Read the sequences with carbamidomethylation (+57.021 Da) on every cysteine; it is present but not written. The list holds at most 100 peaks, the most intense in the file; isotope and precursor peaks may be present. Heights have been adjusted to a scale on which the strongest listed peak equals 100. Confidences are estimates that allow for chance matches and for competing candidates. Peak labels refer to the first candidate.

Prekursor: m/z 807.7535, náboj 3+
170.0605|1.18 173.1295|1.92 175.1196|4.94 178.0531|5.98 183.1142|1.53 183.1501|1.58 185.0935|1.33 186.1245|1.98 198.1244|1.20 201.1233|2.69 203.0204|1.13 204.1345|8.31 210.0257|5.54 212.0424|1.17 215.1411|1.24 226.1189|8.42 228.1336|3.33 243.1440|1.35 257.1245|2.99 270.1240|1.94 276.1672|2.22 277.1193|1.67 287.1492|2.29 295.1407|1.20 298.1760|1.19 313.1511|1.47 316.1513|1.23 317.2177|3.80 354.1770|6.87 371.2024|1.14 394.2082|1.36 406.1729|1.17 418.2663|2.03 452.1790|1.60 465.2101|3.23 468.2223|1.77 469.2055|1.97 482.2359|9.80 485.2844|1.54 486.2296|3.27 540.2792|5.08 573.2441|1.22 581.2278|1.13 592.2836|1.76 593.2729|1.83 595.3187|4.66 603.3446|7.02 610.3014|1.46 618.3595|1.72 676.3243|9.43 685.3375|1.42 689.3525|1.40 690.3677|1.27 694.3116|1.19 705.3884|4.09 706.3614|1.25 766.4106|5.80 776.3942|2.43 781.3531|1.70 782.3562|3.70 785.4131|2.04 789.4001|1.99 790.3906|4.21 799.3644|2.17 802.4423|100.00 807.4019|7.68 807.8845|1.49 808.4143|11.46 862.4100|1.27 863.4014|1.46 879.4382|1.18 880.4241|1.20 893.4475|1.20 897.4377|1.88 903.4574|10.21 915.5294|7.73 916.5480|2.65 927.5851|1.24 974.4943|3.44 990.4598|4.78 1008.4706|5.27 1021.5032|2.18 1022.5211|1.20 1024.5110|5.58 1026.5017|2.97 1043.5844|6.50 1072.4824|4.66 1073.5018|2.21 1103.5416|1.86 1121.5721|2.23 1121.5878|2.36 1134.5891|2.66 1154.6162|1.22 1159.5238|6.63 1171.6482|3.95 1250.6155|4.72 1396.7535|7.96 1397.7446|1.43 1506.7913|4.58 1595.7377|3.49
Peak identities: 175.1196 y1, 618.3595 y6, 705.3884 y7, 802.4423 y8, 915.5294 y9, 1043.5844 y10, 1171.6482 y11, 1396.7535 y13, 228.1336 b2, 486.2296 b5, 897.4377 b9, 1250.6155 b12, 785.4131 y8-17, 1154.6162 y11-17, 690.3677 y13-17^2+, 1506.7913 y14-18, 468.2223 b5-18, 469.2055 b5-17, 694.3116 b7-17, 781.3531 b8-17, 879.4382 b9-18, 880.4241 b9-17, 1008.4706 b10-17, 185.0935 SP internal, 198.1244 PQ-28 internal, 226.1189 PQ internal, 257.1245 QQ internal, 295.1407 SPQ-18 internal, 298.1760 IPS internal, 313.1511 SPQ internal, 354.1770 QPQ internal, 482.2359 QPQQ internal, 540.2792 PQSVQ internal, 595.3187 PQQQI internal
Match: LNNGSPQSVQPQQQIPSSSGVLR (almost certain)
Precursor error: -0.9 ppm | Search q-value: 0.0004 | Measured neutral mass: 2420.239 Da | Residues whose order the peaks leave open: L1-N2, N3-S5, P6-V9, P11-Q12, S18-L22

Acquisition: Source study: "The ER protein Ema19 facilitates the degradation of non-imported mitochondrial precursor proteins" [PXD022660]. The study's record names Chlamydomonas reinhardtii and Saccharomyces cerevisiae. The sample: material: cell lysate; medium: full medium with 2% glucose; extract: GFP-Trap co-immunoprecipitation, on-bead tryptic digest. The digest was prepared with trypsin. MS used: Q Exactive HF. Where isotope peaks gave a fragment's charge, it was converted to its singly charged m/z.